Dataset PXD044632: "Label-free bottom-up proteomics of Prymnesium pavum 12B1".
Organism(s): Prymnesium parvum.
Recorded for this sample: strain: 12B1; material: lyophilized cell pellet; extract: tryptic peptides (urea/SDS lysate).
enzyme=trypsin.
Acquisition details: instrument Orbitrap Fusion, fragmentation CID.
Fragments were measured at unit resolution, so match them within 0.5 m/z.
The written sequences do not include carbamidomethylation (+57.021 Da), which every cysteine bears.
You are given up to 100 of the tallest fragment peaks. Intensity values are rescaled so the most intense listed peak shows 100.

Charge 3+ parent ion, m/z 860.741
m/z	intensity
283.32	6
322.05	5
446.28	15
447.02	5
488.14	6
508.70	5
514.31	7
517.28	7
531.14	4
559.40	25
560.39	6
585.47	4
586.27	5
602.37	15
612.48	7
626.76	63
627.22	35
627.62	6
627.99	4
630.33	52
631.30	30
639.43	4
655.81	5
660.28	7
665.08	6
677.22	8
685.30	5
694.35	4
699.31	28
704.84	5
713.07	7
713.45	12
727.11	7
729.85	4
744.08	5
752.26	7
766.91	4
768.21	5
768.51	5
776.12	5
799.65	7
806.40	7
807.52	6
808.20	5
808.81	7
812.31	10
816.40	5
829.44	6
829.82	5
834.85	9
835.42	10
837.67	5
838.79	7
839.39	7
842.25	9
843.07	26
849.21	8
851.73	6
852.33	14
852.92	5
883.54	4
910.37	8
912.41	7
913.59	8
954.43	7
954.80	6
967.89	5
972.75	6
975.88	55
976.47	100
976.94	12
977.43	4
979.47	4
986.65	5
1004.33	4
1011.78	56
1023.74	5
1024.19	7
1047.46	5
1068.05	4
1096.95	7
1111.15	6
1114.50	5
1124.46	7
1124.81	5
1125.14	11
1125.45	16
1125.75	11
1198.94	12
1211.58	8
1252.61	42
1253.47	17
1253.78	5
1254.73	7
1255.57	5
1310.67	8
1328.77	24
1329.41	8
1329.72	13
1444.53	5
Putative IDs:
1. AIFGGLAPGKPM(ox)ATPPSNYEGGEM(ox)R, probability 99%
PTMs: oxidation on M12 and oxidation on M24; Chemical formula: C112H174N30O36S2; Monoisotopic mass: 2579.2148 Da; Intensity explained: 39%; Bonds covered: 8 of 24; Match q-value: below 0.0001; Protein: Mitochondrial-processing peptidase subunit alpha (AB1Y20_007074, A0AB34J273); Protein positions: 250-274; Precursor neutral mass: 2579.201 Da; Residues whose order the peaks leave open: A1-I2, P8-K10, P11-T14, P15-Y19, E20-R25
Fragment annotation:
694.35  y6
1252.61  y11
626.76  y11^2
834.85  y15^2
975.88  y18^2
1011.78  y19^2
1068.05  y20^2
1125.45  y22^2
1198.94  y23^2
446.28  b5
559.40  b6
630.33  b7
1328.77  b14
665.08  b14^2
839.39  y7-H2O
954.43  y8-NH3
1310.67  b14-H2O
602.37  a7
677.22  y12^2 or y6-NH3
560.39  b6 isotope
1253.47  y11 isotope